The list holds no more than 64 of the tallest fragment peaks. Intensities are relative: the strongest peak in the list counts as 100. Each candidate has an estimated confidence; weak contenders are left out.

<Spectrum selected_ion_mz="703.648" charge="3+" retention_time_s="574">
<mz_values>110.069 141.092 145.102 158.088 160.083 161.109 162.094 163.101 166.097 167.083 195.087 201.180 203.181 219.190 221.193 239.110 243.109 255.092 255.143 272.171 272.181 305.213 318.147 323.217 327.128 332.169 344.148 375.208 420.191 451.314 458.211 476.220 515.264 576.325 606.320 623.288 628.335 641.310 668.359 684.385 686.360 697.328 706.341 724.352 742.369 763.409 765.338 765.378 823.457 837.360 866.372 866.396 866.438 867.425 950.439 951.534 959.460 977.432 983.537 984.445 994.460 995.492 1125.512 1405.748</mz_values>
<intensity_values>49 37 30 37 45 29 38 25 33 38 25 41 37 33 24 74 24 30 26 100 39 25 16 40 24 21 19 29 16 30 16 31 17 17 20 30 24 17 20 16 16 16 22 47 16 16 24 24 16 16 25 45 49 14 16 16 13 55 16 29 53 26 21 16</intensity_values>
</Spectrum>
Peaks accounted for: 272.171 = y2 +PR; 515.264 = y4 +NE; 765.338 = y6 +SY; 866.396 = y7 +T; 994.460 = y8 +Q; 1125.512 = y9 +M; 239.110 = b2 +HT; 641.310 = b6; 984.445 = b9 +TNQ; 255.143 = y2-NH3; 977.432 = y8-NH3; 476.220 = b5-H2O; 623.288 = b6-H2O; 724.352 = b7-H2O; 420.191 = b8-NH3^2+; 110.069 = immonium H
Top hit: HTPGTFTNQMQTSYNEPR 90%
Chemical formula: C89H133N27O31S
Calculated mass: 2107.9382 Da
Share of listed intensity explained: 34%
Bond coverage: 8 of 17
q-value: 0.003
Order taken from the database: H1-T2, P3-F6, T7-Q9, S13-Y14, N15-E16, P17-R18

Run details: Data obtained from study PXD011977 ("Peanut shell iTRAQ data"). The sample under study is from Arachis hypogaea. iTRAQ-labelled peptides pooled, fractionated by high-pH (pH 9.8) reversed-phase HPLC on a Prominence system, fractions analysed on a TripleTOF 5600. Conditions of this sample: run type: fraction series; material: shell; extract: high-pH reversed-phase peptide fraction; itraq channels: mixed treatment conditions. For digestion, trypsin was used. The mass spectrometer used for acquisition was TripleTOF 5600.